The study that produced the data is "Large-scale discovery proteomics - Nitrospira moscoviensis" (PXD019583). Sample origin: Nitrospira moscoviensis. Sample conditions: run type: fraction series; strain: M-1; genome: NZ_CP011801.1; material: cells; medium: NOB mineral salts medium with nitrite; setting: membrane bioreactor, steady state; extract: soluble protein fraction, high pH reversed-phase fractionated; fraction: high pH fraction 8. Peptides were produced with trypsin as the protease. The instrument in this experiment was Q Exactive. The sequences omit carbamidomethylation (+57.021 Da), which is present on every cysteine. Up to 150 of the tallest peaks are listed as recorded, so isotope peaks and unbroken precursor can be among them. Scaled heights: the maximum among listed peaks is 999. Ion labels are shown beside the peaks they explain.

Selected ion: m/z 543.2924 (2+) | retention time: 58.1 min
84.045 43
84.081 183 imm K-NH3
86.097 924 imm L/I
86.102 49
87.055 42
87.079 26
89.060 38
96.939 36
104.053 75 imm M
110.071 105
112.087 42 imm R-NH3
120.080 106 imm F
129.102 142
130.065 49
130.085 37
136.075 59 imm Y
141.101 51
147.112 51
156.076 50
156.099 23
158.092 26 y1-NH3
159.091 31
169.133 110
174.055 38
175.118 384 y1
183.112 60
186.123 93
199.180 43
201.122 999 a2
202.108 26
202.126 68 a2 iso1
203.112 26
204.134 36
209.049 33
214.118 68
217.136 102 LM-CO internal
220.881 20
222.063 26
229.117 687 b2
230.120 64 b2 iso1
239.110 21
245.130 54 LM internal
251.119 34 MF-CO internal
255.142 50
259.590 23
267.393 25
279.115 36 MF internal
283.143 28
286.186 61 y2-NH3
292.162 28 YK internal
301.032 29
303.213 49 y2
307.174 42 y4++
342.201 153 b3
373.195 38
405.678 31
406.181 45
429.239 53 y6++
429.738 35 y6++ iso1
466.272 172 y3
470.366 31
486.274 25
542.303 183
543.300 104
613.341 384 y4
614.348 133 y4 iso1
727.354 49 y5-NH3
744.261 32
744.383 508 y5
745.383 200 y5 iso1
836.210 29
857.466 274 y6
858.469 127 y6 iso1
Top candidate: DLLMFYKR
Posterior probability: 0.99
PTMs: none | Precursor mass error: -3.4 ppm | Matched intensity: 75% | Cleavages seen: 6 of 7 | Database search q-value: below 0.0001 | Organism: Nitrospira moscoviensis